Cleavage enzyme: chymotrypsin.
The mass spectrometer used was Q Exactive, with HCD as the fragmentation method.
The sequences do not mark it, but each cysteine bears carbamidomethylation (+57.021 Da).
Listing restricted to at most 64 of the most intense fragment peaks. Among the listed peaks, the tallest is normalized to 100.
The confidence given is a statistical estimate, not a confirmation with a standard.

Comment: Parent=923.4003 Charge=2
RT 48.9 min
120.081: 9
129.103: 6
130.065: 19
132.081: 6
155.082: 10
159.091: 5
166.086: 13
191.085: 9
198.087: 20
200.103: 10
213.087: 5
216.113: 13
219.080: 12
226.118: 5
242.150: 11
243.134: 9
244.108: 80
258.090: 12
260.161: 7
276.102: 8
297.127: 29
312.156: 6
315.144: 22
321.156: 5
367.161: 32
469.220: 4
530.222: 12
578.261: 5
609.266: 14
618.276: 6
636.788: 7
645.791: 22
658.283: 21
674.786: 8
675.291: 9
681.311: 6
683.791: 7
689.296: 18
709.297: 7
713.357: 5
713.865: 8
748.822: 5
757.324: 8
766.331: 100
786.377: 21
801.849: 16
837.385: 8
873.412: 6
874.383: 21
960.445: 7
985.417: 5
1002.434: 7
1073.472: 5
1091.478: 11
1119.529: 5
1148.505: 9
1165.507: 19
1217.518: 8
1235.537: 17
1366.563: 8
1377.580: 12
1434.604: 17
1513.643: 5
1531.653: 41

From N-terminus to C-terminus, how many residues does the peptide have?
17 amino acid residues.

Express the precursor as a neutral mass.
From (m/z − 1.00728) × 2 we get 1844.786 Da.

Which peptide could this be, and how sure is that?
GWAPGPDYQKSSMGSMF
Conf.: 99%

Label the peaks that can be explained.
120.081 -> imm. F, 155.082 -> PG internal, 159.091 -> imm. W, 166.086 -> y1, 191.085 -> SM-CO internal, 213.087 -> PD internal, 216.113 -> a2, 219.080 -> SM internal, 226.118 -> APG internal, 244.108 -> b2, 258.090 -> SMG-H2O internal, 276.102 -> SMG internal, 297.127 -> y2, 315.144 -> b3, 367.161 -> PGPD internal, 469.220 -> b5, 530.222 -> PGPDY internal, 658.283 -> PGPDYQ internal, 689.296 -> y12^2, 709.297 -> y13-NH3^2, 757.324 -> y14-H2O^2, 766.331 -> y14^2, 801.849 -> y15^2, 874.383 -> y8, 985.417 -> y9-NH3, 1002.434 -> y9, 1165.507 -> y10, 1377.580 -> y12, 1434.604 -> y13, 1513.643 -> y14-H2O, 1531.653 -> y14

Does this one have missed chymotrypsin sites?
The enzyme failed to cut after W2 and Y8, giving a count of 2.

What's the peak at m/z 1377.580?
The signal at m/z 1377.580 corresponds to y12, namely the last 12 residues (PDYQKSSMGSMF), charge 1+.

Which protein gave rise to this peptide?
Protein PRRC2B (PRRC2B, Q5JSZ5), residues 460 to 476.

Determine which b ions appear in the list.
b2, b3 and b5.